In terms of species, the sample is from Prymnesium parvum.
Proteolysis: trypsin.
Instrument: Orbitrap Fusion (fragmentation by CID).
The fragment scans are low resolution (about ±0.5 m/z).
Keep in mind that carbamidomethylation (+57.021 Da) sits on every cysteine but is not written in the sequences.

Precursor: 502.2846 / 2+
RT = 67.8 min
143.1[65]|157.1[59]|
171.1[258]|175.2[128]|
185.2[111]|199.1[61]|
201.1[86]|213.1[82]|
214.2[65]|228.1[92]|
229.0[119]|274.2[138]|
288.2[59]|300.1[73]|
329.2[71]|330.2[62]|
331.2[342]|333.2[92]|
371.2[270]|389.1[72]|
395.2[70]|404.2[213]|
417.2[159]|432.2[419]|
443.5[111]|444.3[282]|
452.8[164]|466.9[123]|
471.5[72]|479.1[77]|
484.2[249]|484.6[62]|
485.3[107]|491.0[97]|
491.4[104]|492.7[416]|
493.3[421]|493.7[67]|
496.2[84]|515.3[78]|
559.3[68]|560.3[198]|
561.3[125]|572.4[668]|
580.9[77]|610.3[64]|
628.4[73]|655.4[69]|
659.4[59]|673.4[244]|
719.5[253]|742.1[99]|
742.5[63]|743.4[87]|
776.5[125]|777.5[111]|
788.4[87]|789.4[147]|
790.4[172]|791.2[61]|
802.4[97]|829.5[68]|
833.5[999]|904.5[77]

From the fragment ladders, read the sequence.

In neutral form, the 2+ precursor at m/z 502.2846 has a mass of 1002.555 Da.

y series from the C-terminal end, starting value H2O + H+ (19.018):
y1 175.2: +156.2 = R
y2 274.2: +99.0 = V
y3 331.2: +57.0 = G
y4 444.3: +113.1 = L/I
y5 515.3: +71.0 = A
y6 572.4: +57.1 = G
y7 719.5: +147.1 = F
y8 776.5: +57.0 = G
y9 833.5: +57.0 = G
y10 904.5: +71.0 = A
End of the y ladder to MH+: 99.1 = V

The b-ion series, read from the N-terminus, with a start of 1.007 (one proton):
b2 171.1: +170.1 = a gap that fits A + V, or G + L/I (order open)
b3 228.1: +57.0 = G
b5 432.2: +204.1 = a gap that fits F + G, or G + M(+15.99) (order open)
b(n) 560.3: +128.1 = a gap that fits K/Q, or A + G (order open)
b(n) 673.4: +113.1 = L/I
b(n) 829.5: +156.1 = a gap that fits R, or G + V (order open)
Whole peptide (MH+, less water) minus the last b ion: 156.1 = R

Matched peptide: VAGGFGALGVR. Calculated mass: 1002.561 Da. Caveat: nothing in these steps tells L from I.

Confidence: very high
Peak identities: 833.5 is y9, 572.4 is y6, 493.3 is precursor-H2O²⁺, 432.2 is b5, 331.2 is y3, 444.3 is y4, 171.1 is b2, 719.5 is y7, 673.4 is b8, 404.2 is a5, 560.3 is b7, 452.8 is y10²⁺, 417.2 is y9²⁺, 274.2 is y2, 175.2 is y1, 776.5 is y8, 228.1 is b3, 515.3 is y5, 904.5 is y10, 655.4 is b8-H2O, 829.5 is b10, 143.1 is a2, 157.1 is y1-H2O